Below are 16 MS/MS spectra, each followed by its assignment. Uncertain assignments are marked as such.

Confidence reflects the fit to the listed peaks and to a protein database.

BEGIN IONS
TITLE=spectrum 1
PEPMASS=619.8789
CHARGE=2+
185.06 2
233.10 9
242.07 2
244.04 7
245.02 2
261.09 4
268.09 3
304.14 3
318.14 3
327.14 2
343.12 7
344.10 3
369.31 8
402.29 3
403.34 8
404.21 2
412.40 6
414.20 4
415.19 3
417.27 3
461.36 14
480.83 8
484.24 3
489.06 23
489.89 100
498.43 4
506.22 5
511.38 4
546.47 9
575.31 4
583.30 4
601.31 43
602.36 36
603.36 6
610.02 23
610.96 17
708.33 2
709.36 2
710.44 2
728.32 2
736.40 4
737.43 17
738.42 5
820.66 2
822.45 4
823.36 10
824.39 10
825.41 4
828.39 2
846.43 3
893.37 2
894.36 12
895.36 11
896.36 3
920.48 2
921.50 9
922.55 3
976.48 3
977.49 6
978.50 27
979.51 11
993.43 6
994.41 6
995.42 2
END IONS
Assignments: 233.10 a2, 261.09 b2, 318.14 b3, 412.40 y3, 461.36 y8(2+), 484.24 b5-H2O, 489.89 y9(2+), 511.38 y4, 546.47 y10(2+), 728.32 b7, 737.43 y6, 738.42 y6 isotope, 921.50 y8, 922.55 y8 isotope, 978.50 y9, 979.51 y9 isotope
Suggested sequence: FIGPSPEVVR[+6.0201]K[+4.0251]
Conf.: 99%
Bond coverage: 6 of 10; Species: Homo sapiens; Precursor neutral mass: 1237.743 Da

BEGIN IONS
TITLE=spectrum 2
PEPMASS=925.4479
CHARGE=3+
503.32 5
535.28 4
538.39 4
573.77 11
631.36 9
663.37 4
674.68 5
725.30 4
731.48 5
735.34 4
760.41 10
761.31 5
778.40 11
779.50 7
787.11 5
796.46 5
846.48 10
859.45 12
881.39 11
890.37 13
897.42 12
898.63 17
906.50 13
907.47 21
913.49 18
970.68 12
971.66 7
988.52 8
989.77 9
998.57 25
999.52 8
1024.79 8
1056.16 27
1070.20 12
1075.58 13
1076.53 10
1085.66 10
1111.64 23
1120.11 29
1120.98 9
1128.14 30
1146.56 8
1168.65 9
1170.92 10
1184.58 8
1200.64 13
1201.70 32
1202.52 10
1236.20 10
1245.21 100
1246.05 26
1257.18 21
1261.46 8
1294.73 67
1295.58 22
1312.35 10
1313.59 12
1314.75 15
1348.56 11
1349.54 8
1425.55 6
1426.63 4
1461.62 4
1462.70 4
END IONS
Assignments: 503.32 y4, 535.28 b5, 538.39 y9(2+), 573.77 y10(2+), 631.36 y5, 663.37 b6, 674.68 y12(2+), 731.48 y13(2+), 760.41 y6, 778.40 b7, 859.45 y7, 988.52 y8, 998.57 y17(2+) or b18-H2O(2+), 1056.16 y18(2+), 1075.58 y9, 1076.53 y9 isotope, 1120.11 y19(2+), 1146.56 y10, 1200.64 b21(2+), 1201.70 y20(2+), 1236.20 y21-H2O(2+), 1245.21 y21(2+), 1257.18 b22(2+), 1261.46 y11, 1294.73 y22(2+), 1348.56 y12, 1349.54 y12 isotope, 1425.55 b12, 1426.63 b12 isotope, 1461.62 y13, 1462.70 y13 isotope
Suggested sequence: GKVSYQDYEIEISDASEVEKEINK via the M+1 peak
Conf.: 75%
Lower-ranked matches: GKVSYQ[+0.9840]DYEIEISDASEVEKEINK (prob. 10%)
Species: Homo sapiens; Precursor neutral mass: 2773.322 Da (M+1 peak)

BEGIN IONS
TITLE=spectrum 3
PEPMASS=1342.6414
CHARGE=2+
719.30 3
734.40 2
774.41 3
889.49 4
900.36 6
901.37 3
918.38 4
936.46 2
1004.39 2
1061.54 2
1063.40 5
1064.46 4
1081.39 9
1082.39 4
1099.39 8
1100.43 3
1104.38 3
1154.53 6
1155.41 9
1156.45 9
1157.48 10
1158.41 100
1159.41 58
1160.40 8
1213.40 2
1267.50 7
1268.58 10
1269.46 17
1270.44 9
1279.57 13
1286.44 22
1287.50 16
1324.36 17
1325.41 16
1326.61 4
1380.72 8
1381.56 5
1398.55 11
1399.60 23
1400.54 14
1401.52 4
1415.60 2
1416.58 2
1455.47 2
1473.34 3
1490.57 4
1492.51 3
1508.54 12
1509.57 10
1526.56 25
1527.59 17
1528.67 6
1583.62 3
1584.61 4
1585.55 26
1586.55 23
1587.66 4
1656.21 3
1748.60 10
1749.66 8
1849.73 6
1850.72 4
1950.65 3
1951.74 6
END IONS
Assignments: 719.30 y6-NH3, 1081.39 y9-H2O, 1099.39 y9, 1213.40 b9, 1269.46 y11, 1270.44 y11 isotope, 1398.55 b11-NH3, 1415.60 b11, 1416.58 b11 isotope, 1584.61 y14, 1585.55 b13, 1586.55 b13 isotope
Suggested sequence: FYQNNK[+43.0058]DFIDSLGLLHEQNM[+15.9949]AK
Conf.: 25%
Precursor neutral mass: 2683.268 Da

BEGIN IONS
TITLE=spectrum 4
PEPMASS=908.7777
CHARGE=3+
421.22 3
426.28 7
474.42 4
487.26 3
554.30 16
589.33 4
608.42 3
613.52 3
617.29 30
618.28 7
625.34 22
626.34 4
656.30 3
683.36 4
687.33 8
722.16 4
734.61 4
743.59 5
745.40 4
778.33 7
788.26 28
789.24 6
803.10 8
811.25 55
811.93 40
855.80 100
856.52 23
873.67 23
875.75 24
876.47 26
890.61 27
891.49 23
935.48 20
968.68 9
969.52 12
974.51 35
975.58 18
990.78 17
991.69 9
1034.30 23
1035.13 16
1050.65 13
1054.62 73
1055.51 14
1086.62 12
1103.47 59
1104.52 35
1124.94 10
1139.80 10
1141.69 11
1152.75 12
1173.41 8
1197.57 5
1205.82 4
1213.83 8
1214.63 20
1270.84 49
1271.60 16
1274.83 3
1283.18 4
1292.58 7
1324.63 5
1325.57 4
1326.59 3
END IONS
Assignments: 421.22 b4, 426.28 y3, 554.30 y4, 617.29 b6, 618.28 b6 isotope, 625.34 y5, 626.34 y5 isotope, 788.26 y6, 789.24 y6 isotope, 811.25 y13(2+), 875.75 y14(2+), 935.48 y7, 974.51 b9, 975.58 b9 isotope, 1050.65 b18(2+), 1054.62 y17(2+), 1103.47 b10, 1104.52 b10 isotope, 1152.75 y19(2+), 1270.84 b22(2+)
Suggested sequence: YAGEPVPFIEPPESFEFYAQQLR[+10.0083]
Conf.: 90%
Bond coverage: 10 of 22; Species: Homo sapiens; Precursor neutral mass: 2723.311 Da

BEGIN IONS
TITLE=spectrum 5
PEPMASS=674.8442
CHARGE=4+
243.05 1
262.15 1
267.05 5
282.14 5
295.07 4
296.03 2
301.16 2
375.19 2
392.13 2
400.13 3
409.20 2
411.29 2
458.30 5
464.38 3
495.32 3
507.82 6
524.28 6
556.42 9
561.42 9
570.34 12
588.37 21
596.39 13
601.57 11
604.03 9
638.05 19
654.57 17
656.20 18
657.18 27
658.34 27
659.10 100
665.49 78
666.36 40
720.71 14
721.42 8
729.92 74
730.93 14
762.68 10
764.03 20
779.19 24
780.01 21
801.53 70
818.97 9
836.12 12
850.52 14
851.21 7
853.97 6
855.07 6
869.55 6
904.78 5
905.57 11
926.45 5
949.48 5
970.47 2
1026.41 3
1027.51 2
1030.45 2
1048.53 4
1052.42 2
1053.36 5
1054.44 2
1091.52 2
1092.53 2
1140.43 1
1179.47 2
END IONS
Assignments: 267.05 a2, 282.14 y2, 295.07 b2, 409.20 b3, 458.30 y7(2+), 507.82 y8(2+), 570.34 b9(2+), 665.49 y11(2+), 720.71 y18(3+) or y12-H2O(2+), 729.92 y12(2+), 779.19 y13(2+), 801.53 y20(3+), 836.12 y14(2+), 850.52 y21(3+), 1026.41 b8, 1027.51 b8 isotope
Suggested sequence: M[+15.9949]FNQDIEK[+4.0251]LVEGEEVVR[+6.0201]ENETR[+6.0201]
Conf.: 99%
Bond coverage: 10 of 21; Species: Homo sapiens; Precursor neutral mass: 2695.348 Da

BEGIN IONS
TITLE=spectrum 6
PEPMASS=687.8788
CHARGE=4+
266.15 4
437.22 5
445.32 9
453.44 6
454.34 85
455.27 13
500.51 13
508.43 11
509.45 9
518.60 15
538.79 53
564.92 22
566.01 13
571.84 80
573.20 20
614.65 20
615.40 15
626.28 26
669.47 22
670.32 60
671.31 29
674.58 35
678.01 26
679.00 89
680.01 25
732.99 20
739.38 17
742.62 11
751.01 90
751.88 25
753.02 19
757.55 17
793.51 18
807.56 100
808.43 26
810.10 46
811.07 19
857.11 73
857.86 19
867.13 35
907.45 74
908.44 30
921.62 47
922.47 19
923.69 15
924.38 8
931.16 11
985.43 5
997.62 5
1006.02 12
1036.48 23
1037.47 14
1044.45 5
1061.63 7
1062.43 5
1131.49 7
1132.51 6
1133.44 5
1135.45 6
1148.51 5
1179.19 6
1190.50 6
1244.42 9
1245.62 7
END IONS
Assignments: 454.34 y8(2+), 626.28 y5, 678.01 b11-H2O(2+), 739.38 y6, 751.01 b12(2+), 807.56 b13(2+), 857.11 b14(2+), 907.45 y8, 908.44 y8 isotope, 921.62 b15(2+), 1006.02 b17(2+), 1036.48 y9, 1037.47 y9 isotope, 1131.49 b9, 1135.45 y10, 1179.19 b20(2+), 1244.42 b10
Suggested sequence: TFEIIVHQYIQQLVEPALSM[+15.9949]LQK[+4.0251]
Conf.: 90%
Bond coverage: 9 of 22; Species: Homo sapiens; Precursor neutral mass: 2747.486 Da

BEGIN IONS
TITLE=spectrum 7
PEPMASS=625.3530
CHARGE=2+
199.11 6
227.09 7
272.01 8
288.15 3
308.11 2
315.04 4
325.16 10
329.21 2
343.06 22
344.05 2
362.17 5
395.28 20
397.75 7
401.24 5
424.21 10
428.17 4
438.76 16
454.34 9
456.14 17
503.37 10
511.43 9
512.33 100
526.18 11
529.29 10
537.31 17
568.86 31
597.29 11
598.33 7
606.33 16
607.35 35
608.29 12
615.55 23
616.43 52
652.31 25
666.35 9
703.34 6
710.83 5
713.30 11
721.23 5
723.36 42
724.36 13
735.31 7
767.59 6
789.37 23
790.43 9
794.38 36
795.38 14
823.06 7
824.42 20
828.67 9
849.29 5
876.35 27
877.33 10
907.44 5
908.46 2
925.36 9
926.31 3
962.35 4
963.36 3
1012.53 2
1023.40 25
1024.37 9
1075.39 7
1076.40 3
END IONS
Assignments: 199.11 a2, 227.09 b2, 308.11 y3-NH3, 325.16 y3, 395.28 y7(2+), 424.21 y4, 438.76 y8(2+), 503.37 y9-H2O(2+), 512.33 y9(2+), 537.31 y5, 568.86 y10(2+), 616.43 prec-H2O(2+), 652.31 y6, 713.30 b6, 789.37 y7, 790.43 y7 isotope, 876.35 y8, 877.33 y8 isotope, 907.44 b8-H2O, 925.36 b8, 926.31 b8 isotope, 1012.53 b9, 1023.40 y9, 1024.37 y9 isotope
Suggested sequence: LLFSHDLVSGR[+6.0201]
Conf.: 99%
Bond coverage: 9 of 10; Species: Homo sapiens; Precursor neutral mass: 1248.691 Da

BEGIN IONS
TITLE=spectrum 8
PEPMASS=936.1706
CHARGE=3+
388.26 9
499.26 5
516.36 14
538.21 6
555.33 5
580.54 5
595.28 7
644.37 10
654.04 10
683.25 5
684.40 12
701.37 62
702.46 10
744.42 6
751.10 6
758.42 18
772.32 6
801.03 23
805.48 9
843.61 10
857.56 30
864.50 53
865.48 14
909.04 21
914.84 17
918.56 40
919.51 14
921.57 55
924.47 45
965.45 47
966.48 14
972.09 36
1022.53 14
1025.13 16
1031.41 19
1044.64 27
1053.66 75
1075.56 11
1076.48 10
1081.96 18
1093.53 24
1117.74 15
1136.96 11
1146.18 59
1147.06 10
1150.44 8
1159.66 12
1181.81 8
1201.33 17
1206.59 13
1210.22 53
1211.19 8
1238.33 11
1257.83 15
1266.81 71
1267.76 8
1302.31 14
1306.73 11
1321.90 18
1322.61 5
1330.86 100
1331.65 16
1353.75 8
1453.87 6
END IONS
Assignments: 388.26 y3, 499.26 y4-NH3, 516.36 y4 or b9(2+), 580.54 b10(2+), 595.28 b5, 644.37 y5, 654.04 b11(2+), 684.40 y6-NH3, 701.37 y6, 702.46 y6 isotope, 751.10 y12(2+), 801.03 b13(2+), 805.48 b7, 857.56 b14(2+), 864.50 y7, 865.48 y7 isotope, 918.56 b8, 919.51 b8 isotope, 921.57 b15(2+), 965.45 y8, 966.48 y8 isotope, 972.09 b16(2+), 1044.64 b17-H2O(2+), 1053.66 b17(2+), 1075.56 y9-H2O, 1081.96 b18(2+), 1093.53 y9, 1146.18 b19(2+), 1159.66 b10, 1201.33 b20-H2O(2+), 1206.59 y10, 1210.22 b20(2+), 1257.83 b21-H2O(2+), 1266.81 b21(2+), 1306.73 b11, 1321.90 b22-H2O(2+), 1330.86 b22(2+), 1353.75 y11, 1453.87 b12
Suggested sequence: ISSH[+57.0215]IPLIIQFFM[+15.9949]LQTYGQQLQK
Conf.: 60%
Lower-ranked matches: [+57.0215]-ISSHIPLIIQFFM[+15.9949]LQTYGQQLQK (prob. 10%)
Precursor neutral mass: 2805.490 Da

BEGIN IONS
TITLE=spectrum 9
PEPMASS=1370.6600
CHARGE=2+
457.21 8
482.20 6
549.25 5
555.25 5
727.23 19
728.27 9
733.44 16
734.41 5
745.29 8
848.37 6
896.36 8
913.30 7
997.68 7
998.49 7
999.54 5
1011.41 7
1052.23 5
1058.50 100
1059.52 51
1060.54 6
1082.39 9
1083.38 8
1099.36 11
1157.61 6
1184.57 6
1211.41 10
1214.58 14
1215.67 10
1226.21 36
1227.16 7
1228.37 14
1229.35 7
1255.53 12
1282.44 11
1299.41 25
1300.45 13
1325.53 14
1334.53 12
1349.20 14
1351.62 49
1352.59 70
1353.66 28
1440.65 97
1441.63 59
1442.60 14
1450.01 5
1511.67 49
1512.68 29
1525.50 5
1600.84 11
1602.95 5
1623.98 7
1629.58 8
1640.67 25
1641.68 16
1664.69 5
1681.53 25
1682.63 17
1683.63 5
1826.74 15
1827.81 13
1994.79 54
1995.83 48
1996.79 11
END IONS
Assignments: 482.20 b4-NH3, 549.25 y5, 727.23 b6-H2O, 728.27 b6-H2O isotope, 733.44 y7, 734.41 y7 isotope, 745.29 b6, 848.37 y8, 896.36 b8-NH3, 913.30 b8, 1058.50 y10, 1059.52 y10 isotope, 1082.39 b9-NH3, 1099.36 b9, 1157.61 y11, 1211.41 b10-NH3, 1214.58 y12, 1215.67 y12 isotope, 1226.21 y23(2+), 1228.37 b10, 1229.35 b10 isotope, 1282.44 b11-NH3, 1299.41 b11, 1300.45 b11 isotope, 1325.53 y13-H2O, 1440.65 y14, 1441.63 y14 isotope, 1511.67 y15, 1512.68 y15 isotope, 1525.50 b13, 1640.67 y16, 1641.68 y16 isotope, 1664.69 b15-NH3, 1681.53 b15, 1682.63 b15 isotope, 1826.74 y17, 1827.81 y17 isotope, 1994.79 y19, 1995.83 y19 isotope
Suggested sequence: QC[+57.0215]PIMDPAWEAPEGVPIDAIIFGGR via the M+1 peak
Conf.: 30%
Lower-ranked matches: Q[+0.9840]C[+57.0215]PIMDPAWEAPEGVPIDAIIFGGR (prob. 5%)
Precursor neutral mass: 2739.305 Da (M+1 peak)

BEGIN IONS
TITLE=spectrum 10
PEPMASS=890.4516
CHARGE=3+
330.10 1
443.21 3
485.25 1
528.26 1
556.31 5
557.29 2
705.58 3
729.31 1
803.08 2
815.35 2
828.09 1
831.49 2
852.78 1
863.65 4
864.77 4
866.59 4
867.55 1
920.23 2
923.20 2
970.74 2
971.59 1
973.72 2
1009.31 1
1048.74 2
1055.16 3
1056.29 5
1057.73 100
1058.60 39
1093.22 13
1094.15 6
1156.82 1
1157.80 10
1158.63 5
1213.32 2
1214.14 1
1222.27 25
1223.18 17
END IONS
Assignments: 556.31 b5, 557.29 b5 isotope, 705.58 y19(3+), 815.35 y22(3+), 866.59 y15(2+), 923.20 y16(2+), 973.72 y17(2+), 1048.74 y19-H2O(2+), 1057.73 y19(2+), 1093.22 y20(2+), 1157.80 y21(2+), 1222.27 y22(2+)
Suggested sequence: IIEEAPATIATPAVFE[+14.0157]HMEQC[+57.0215]AVK
Conf.: 15%
Lower-ranked matches: IIEEAPATIATPAVFEHME[+14.0157]QC[+57.0215]AVK (prob. 15%)
Precursor neutral mass: 2668.333 Da

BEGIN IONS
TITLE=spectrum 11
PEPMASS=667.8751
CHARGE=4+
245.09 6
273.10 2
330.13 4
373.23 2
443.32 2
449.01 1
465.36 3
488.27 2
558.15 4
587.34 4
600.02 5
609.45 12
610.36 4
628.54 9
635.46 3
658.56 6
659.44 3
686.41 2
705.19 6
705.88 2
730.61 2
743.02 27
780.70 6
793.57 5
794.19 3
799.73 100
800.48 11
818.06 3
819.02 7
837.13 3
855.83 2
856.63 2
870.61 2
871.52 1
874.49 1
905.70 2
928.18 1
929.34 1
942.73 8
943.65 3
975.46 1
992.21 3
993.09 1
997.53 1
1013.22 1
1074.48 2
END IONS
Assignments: nothing assigned
Suggested sequence: none found
Precursor neutral mass: 2667.471 Da

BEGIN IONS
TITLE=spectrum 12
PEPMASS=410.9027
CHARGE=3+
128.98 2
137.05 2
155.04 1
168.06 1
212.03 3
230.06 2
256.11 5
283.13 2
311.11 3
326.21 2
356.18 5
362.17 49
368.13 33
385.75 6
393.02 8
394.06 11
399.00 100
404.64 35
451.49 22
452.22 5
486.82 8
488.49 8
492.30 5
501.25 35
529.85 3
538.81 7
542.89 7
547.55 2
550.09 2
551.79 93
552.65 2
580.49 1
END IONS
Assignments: 128.98 b2, 230.06 b3, 311.11 b4-H2O, 326.21 y5(2+), 368.13 y9(3+), 394.06 y6(2+), 451.49 y7(2+) or y3, 501.25 y8(2+), 529.85 b10-H2O(2+), 538.81 b10(2+), 551.79 y9(2+)
Suggested sequence: GATVDK[+8.0142]TVC[+57.0215]K[+8.0142]K[+8.0142]
Conf.: 99%
Bond coverage: 5 of 10; Species: Homo sapiens; Precursor neutral mass: 1229.686 Da

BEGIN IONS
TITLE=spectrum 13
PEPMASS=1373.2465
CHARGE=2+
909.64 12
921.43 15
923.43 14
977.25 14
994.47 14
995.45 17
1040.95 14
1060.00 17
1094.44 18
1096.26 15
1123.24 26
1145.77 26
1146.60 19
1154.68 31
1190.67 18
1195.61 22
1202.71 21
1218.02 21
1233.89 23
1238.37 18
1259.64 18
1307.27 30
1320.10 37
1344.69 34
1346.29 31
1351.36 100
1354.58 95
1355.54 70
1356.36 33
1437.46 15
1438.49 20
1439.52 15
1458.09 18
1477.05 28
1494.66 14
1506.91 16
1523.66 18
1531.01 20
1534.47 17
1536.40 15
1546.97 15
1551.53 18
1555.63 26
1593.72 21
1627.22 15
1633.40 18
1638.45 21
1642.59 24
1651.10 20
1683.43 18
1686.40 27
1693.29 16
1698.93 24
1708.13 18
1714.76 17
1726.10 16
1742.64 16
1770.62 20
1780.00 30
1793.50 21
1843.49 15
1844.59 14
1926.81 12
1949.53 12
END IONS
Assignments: 1259.64 b13, 1698.93 y16
Suggested sequence: HQTLALAGALAVLGC[+57.0215]SGPLEERAAALR
Conf.: 60%
Precursor neutral mass: 2744.478 Da

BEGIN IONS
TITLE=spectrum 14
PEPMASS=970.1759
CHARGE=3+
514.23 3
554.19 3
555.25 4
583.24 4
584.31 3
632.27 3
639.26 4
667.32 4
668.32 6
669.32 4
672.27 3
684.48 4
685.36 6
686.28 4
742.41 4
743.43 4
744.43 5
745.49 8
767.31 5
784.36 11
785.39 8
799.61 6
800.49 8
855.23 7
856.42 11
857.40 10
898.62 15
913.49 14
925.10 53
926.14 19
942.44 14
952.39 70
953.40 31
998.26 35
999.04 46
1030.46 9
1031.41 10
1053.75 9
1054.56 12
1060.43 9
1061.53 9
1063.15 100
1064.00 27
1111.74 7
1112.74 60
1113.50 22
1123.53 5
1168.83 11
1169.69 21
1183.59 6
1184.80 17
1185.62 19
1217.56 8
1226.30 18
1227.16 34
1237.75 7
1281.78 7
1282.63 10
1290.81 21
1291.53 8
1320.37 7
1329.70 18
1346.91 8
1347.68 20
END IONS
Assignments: 514.23 y4, 555.25 b5-NH3, 668.32 b6-NH3, 684.48 y6, 685.36 b6, 686.28 b6 isotope, 745.49 y13(2+), 784.36 b7, 898.62 y23(3+), 913.49 b8, 925.10 y16(2+), 998.26 y17(2+), 1060.43 b9, 1063.15 y18(2+), 1112.74 y19(2+), 1290.81 y22(2+), 1347.68 y23(2+)
Suggested sequence: SQLQDLVEFPYVNLHNEVVGIIESR[+10.0083]
Conf.: 98%
Bond coverage: 9 of 24; Species: Homo sapiens; Precursor neutral mass: 2907.506 Da

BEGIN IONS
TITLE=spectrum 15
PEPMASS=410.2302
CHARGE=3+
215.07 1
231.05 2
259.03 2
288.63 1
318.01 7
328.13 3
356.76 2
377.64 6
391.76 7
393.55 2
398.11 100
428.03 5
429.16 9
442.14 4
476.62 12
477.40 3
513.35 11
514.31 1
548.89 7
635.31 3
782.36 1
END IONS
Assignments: 259.03 b2-H2O, 328.13 y2, 391.76 b6-H2O(2+), 429.16 y3, 442.14 b7-H2O(2+), 476.62 y7(2+), 635.31 b5-H2O
Suggested sequence: EFPK[+4.0251]FFTFR[+6.0201]
Conf.: 99%
Bond coverage: 3 of 8; Precursor neutral mass: 1227.669 Da

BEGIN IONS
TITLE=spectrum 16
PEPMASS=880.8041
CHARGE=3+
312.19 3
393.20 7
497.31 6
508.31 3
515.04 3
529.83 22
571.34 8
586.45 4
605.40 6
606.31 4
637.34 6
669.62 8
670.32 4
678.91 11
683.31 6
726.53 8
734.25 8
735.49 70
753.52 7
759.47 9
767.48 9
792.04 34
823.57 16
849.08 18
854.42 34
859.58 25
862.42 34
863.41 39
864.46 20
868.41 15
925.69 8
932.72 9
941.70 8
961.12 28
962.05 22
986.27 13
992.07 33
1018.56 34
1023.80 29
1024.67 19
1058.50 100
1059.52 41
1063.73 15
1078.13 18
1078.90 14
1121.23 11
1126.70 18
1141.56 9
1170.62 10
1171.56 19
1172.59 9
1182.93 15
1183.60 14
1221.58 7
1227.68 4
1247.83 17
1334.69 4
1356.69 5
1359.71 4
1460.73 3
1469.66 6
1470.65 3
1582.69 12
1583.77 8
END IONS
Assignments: 497.31 b5, 529.83 y9(2+), 571.34 b11(2+), 586.45 y10(2+), 678.91 b13(2+), 726.53 b14-H2O(2+), 735.49 b14(2+), 759.47 y6, 792.04 b15(2+), 932.72 b18-H2O(2+), 941.70 b18(2+), 986.27 y17(2+), 1058.50 y9, 1059.52 y9 isotope, 1063.73 y19-H2O(2+), 1126.70 b21(2+), 1141.56 b11, 1171.56 y10, 1172.59 y10 isotope, 1182.93 b22(2+), 1247.83 b23(2+), 1356.69 b13, 1469.66 b14, 1470.65 b14 isotope, 1582.69 b15, 1583.77 b15 isotope
Suggested sequence: VLQGVN[+0.9840]GEMVLSQLLPMAEQLLEK
Conf.: 85%
Bond coverage: 10 of 23; Species: Homo sapiens; Precursor neutral mass: 2639.390 Da

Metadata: The analysed material came from Homo sapiens. The study searches for cellular proteins that bind the interferon-induced antiviral protein MX2 in human 293T cells. Tagged MX2, MX1, the MX2 R11-13A mutant, GFP or GFP fused to the MX2 amino-terminal domain, or empty vector were over-expressed in cells labelled by 3-plex SILAC, affinity purified, pooled and compared by binding protein ratios. SILAC-labelled 293T cells transfected with tagged constructs; streptavidin affinity purification; pooled samples on SDS-PAGE, in-gel trypsin digestion; nanoLC C18 reversed phase, Orbitrap Velos Pro, data-dependent Top20 CID. The proteins were cleaved with trypsin. The instrument was LTQ Orbitrap Velos. Fragment m/z values are accurate only to about 0.5.